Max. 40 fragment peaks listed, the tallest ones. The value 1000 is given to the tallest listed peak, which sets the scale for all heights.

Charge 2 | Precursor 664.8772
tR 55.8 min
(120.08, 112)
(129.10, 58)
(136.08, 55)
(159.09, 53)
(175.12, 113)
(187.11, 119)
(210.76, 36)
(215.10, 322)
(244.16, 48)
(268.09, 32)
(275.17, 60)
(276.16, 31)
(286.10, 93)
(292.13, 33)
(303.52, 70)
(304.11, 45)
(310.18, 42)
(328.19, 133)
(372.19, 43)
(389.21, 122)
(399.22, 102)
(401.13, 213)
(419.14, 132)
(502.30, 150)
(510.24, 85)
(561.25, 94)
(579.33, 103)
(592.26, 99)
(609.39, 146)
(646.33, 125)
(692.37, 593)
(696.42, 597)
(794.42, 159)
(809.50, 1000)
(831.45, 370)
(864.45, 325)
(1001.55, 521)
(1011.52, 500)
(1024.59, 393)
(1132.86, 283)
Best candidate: (+42.01)-TAIAVDTILNQK
Estimated probability: 75%
Fragment annotation: 1001.55 (y9), 831.45 (y7), 215.10 (b2), 502.30 (y4), 328.19 (b3), 389.21 (y3), 187.11 (a2), 399.22 (b4), 275.17 (y2), 129.10 (y1-H2O), 372.19 (y3-NH3), 310.18 (b3-H2O)

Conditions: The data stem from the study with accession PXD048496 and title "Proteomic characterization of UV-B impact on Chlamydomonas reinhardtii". The origin of the sample is Chlamydomonas reinhardtii. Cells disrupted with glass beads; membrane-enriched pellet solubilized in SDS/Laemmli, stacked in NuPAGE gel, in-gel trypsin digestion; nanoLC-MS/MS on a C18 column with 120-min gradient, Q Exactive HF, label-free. Sample details: material: cells, membrane-enriched pellet; treatment: control (UV-B blocked); time: 16 h; medium: High Salt Medium. Proteins were subjected to digestion with trypsin. Which instrument? Q Exactive HF.